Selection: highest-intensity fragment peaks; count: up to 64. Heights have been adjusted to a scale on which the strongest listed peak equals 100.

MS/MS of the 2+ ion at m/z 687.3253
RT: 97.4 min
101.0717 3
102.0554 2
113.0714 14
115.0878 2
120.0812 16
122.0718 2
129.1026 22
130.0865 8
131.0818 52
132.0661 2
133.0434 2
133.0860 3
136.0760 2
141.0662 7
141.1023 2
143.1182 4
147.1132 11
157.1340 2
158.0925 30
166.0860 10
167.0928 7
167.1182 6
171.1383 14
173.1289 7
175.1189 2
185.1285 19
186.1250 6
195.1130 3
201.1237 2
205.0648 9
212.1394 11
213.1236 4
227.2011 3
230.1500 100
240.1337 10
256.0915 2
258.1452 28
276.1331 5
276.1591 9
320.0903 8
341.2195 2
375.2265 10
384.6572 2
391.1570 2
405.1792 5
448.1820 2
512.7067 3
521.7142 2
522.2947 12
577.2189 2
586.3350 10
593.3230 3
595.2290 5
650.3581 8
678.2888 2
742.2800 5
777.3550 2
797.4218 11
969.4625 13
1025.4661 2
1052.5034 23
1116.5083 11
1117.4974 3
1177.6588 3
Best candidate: [Carbamidomethyl]-TVM[Oxidation]GDFGAFVEK [leaning, 70%]
Assigned peaks: {"102.0554": "Imm-E", "120.0812": "Imm-F", "129.1026": "y1-H2O", "130.0865": "y1-NH3", "131.0818": "a1", "147.1132": "y1", "205.0648": "int. M[Oxidation]G", "230.1500": "a2", "240.1337": "b2-H2O", "258.1452": "b2", "276.1331": "int. FGA", "276.1591": "y2", "320.0903": "int. M[Oxidation]GD", "375.2265": "y3", "405.1792": "b3", "522.2947": "y4", "577.2189": "b5", "593.3230": "y5", "650.3581": "y6", "797.4218": "y7", "969.4625": "y9", "1052.5034": "y10-CH4SO", "1116.5083": "y10"}

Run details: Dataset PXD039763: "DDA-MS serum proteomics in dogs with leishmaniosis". Material from Canis lupus familiaris was analysed. Conditions of this sample: material: serum; extract: SCX elution 100 mM NH4HCO3. Peptides were produced with trypsin as the protease. The instrument used was Q Exactive.